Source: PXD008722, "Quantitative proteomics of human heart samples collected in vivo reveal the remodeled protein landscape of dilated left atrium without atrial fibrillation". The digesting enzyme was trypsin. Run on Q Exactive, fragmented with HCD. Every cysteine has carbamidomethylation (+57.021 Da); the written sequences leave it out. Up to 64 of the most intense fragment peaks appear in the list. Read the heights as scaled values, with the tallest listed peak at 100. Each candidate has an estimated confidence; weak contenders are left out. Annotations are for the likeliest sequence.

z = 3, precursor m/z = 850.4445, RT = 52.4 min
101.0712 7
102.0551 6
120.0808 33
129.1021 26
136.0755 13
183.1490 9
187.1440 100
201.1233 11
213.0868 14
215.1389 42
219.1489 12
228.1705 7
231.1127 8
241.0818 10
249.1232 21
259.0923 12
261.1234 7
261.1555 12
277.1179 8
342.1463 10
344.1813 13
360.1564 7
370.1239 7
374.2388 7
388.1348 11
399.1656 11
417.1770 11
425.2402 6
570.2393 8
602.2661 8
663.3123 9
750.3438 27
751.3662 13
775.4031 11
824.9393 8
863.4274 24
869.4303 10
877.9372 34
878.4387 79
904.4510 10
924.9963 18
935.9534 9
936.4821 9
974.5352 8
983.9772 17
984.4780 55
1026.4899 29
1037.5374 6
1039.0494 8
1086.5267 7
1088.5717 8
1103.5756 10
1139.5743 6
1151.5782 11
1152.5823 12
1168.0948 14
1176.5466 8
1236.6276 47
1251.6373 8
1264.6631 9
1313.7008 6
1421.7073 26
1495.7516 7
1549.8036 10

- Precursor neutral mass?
  By the relation M = (m/z − 1.00728) × 3, M is 2548.312 Da.

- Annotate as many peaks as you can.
  261.16 (y2), 374.24 (y3), 663.31 (y5), 750.34 (y6), 863.43 (y7), 1026.49 (y8), 1139.57 (y9), 1236.63 (y10), 1421.71 (y12), 1549.80 (y13), 775.40 (y13²⁺), 824.94 (y14²⁺), 925.00 (y16²⁺), 974.54 (y17²⁺), 1039.05 (y18²⁺), 1103.58 (y19²⁺), 1168.09 (y20²⁺), 215.14 (b2), 344.18 (b3), 602.27 (b5), 1313.70 (b12), 129.10 (y1-H2O), 187.14 (a2), 201.12 (VT internal), 228.17 (VK internal), 241.08 (EE-H2O internal), 259.09 (EE internal), 370.12 (EEE-H2O internal), 388.13 (EEE internal), 101.07 (imm(Q)), 102.06 (imm(E)), 136.08 (imm(Y))

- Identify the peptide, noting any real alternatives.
  TLEEEVTVVKGQPLYLSCELNK [0.99]

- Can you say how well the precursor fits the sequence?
  Theoretical m/z 850.4438; mass error +0.9 ppm.